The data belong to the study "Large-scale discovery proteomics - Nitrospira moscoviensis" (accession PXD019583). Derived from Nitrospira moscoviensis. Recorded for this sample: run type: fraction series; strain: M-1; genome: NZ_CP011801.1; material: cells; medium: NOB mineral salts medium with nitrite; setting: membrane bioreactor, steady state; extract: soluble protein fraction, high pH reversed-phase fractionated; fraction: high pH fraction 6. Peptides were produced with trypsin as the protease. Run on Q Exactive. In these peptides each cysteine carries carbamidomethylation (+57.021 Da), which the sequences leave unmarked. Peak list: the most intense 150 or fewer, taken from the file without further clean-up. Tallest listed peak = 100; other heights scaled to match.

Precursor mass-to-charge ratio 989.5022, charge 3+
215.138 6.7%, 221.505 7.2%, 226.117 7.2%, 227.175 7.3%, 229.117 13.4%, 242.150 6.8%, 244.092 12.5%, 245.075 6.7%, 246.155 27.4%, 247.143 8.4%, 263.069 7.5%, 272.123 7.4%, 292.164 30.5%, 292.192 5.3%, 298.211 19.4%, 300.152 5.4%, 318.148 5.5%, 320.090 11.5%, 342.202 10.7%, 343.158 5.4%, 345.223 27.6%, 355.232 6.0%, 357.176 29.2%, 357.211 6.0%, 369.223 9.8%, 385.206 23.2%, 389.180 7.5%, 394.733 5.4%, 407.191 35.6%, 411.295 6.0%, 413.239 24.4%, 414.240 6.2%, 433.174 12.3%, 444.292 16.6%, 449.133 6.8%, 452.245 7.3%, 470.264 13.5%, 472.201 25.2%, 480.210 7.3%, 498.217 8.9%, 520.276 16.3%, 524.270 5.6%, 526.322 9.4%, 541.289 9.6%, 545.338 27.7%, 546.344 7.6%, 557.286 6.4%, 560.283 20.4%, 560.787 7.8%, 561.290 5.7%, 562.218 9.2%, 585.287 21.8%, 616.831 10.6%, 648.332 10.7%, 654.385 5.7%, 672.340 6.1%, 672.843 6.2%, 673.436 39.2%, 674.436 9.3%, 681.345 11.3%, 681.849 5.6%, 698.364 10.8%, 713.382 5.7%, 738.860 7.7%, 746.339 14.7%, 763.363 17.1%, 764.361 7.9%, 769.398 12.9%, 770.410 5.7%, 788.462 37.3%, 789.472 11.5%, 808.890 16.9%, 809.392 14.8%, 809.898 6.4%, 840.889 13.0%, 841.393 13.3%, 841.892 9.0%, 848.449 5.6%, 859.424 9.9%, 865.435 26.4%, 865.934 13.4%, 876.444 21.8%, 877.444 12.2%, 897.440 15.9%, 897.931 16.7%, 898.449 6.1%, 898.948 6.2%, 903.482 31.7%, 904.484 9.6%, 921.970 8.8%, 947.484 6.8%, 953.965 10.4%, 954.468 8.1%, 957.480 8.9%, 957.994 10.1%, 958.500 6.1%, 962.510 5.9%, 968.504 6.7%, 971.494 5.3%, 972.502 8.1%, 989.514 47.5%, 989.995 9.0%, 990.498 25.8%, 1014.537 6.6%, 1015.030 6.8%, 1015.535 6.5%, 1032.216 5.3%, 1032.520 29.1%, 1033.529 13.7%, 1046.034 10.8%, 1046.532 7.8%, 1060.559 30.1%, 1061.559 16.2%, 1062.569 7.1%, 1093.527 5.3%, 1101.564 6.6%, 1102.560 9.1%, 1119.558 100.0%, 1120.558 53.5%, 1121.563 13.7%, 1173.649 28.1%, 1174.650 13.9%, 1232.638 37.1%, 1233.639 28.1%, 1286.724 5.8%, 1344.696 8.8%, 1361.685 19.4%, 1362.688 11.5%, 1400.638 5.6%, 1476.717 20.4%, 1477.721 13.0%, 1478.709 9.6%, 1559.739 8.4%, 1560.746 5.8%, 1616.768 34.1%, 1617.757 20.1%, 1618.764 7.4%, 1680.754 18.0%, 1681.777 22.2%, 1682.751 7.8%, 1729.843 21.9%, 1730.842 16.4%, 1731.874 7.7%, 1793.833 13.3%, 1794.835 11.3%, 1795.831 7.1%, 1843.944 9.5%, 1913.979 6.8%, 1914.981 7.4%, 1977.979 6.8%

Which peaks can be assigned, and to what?
246.155 [y2], 345.223 [y3], 444.292 [y4], 545.338 [y5], 673.436 [y6], 788.462 [y7], 394.733 [y7++], 903.482 [y8], 452.245 [y8++], 1032.520 [y9], 1119.558 [y10], 560.283 [y10++], 1232.638 [y11], 616.831 [y11++], 1361.685 [y12], 681.345 [y12++], 1476.717 [y13], 738.860 [y13++], 1680.754 [y15], 840.889 [y15++], 1793.833 [y16], 897.440 [y16++], 953.965 [y17++], 1977.979 [y18], 1046.034 [y19++], 1102.560 [y20++], 292.164 [b2], 407.191 [b3], 520.276 [b4], 648.332 [b5], 763.363 [b6], 876.444 [b7], 1060.559 [b9], 1173.649 [b10], 1286.724 [b11], 1101.564 [y10-H2O], 672.340 [y12-H2O++], 672.843 [y12-NH3++], 1559.739 [y14-CH4SO], 1616.768 [y15-CH4SO], 808.890 [y15-CH4SO++], 1729.843 [y16-CH4SO], 865.435 [y16-CH4SO++], 921.970 [y17-CH4SO++], 1913.979 [y18-CH4SO], 389.180 [b3-H2O], 746.339 [b6-NH3], 859.424 [b7-NH3], 972.502 [b8-NH3], 848.449 [a7], 227.175 [int II], 229.117 [int DL], 242.150 [int LQ], 244.092 [int QD], 245.075 [int DE], 263.069 [int M[Oxidation]D], 298.211 [int IIA], 318.148 [int LGM[Oxidation]], 320.090 [int GM[Oxidation]D], 342.202 [int DII], 355.232 [int AILG], 357.176 [int DLQ], 357.211 [int KDL], 411.295 [int IIAI], 413.239 [int DIIA], 433.174 [int LGM[Oxidation]D], 449.133 [int GM[Oxidation]DE], 472.201 [int DLQD], 414.240 [int DIIA isotope], 546.344 [y5 isotope], 560.787 [y10++ isotope], 561.290 [y10++ 2nd isotope], 674.436 [y6 isotope], 681.849 [y12++ isotope], 764.361 [b6 isotope], 789.472 [y7 isotope], 809.392 [y15-CH4SO++ isotope], 809.898 [y15-CH4SO++ 2nd isotope], 841.393 [y15++ isotope], 841.892 [y15++ 2nd isotope], 865.934 [y16-CH4SO++ isotope], 877.444 [b7 isotope], 904.484 [y8 isotope], 954.468 [y17++ isotope], 1033.529 [y9 isotope], 1046.532 [y19++ isotope], 1061.559 [b9 isotope], 1062.569 [b9 2nd isotope], 1120.558 [y10 isotope], 1121.563 [y10 2nd isotope], 1174.650 [b10 isotope], 1233.639 [y11 isotope], 1362.688 [y12 isotope], 1477.721 [y13 isotope], 1560.746 [y14-CH4SO isotope], 1730.842 [y16-CH4SO isotope], 1794.835 [y16 isotope], 1795.831 [y16 2nd isotope], 1914.981 [y18-CH4SO isotope]

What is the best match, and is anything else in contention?
YKDLQDIIAILGM[Oxidation]DELSEDDKTVVAR
Assignment confidence: very high, 99%

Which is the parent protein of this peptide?
ATP synthase subunit beta (atpD, A0A0K2G7Z8), residues 384 to 409.